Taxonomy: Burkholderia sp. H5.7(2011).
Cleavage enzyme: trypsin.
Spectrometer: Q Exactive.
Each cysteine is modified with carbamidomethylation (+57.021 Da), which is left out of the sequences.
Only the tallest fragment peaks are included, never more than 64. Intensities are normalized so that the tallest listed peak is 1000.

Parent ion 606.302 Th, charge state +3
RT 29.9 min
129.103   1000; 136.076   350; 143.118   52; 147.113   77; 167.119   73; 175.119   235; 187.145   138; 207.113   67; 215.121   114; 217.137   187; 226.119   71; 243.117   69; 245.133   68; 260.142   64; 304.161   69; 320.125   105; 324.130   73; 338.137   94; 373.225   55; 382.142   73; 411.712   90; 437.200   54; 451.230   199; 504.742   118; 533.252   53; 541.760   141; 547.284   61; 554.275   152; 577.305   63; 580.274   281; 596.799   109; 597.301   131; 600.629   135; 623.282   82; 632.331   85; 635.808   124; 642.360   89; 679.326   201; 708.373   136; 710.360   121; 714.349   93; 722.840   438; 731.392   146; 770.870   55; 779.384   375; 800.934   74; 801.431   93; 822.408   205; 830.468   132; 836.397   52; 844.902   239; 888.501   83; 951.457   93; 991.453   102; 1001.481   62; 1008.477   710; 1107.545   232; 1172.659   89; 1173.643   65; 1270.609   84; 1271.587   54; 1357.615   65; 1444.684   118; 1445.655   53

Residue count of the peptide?
It contains 15 residues.

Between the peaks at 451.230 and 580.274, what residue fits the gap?
The gap comes to 129.044. The residue that fits is glutamate (E), residue mass 129.043.

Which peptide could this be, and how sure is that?
  KMISSYVGENKEFER: 0.99

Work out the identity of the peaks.
175.119 → y1+
304.161 → y2+
451.230 → y3+
226.119 → y3++
580.274 → y4+
708.373 → y5+
822.408 → y6+
411.712 → y6++
951.457 → y7+
1008.477 → y8+
504.742 → y8++
1107.545 → y9+
554.275 → y9++
1270.609 → y10+
635.808 → y10++
679.326 → y11++
1444.684 → y12+
722.840 → y12++
779.384 → y13++
844.902 → y14++
260.142 → b2+
373.225 → b3+
547.284 → b5+
710.360 → b6+
991.453 → y8-NH3+
770.870 → y13-NH3++
836.397 → y14-NH3++
243.117 → b2-NH3+
600.629 → parent-NH3+++
217.137 → internal MI-CO
245.133 → internal MI
320.125 → internal SSY-H2O
338.137 → internal SSY
136.076 → imm Y

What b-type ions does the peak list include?
b2, b3, b5 and b6.

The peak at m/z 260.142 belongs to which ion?
The peak at m/z 260.142 is assigned to b2+, which represents the first 2 residues (KM), charge 1+.

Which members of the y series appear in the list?
y1, y2, y3, y4, y5, y6, y7, y8, y9, y10, y11, y12, y13 and y14.

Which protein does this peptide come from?
3-oxoacid CoA-transferase, A subunit (DM43_3345, A0AA89CEQ4, Burkholderia cepacia), residues 73 to 87 (other genes whose proteins hold it: 14).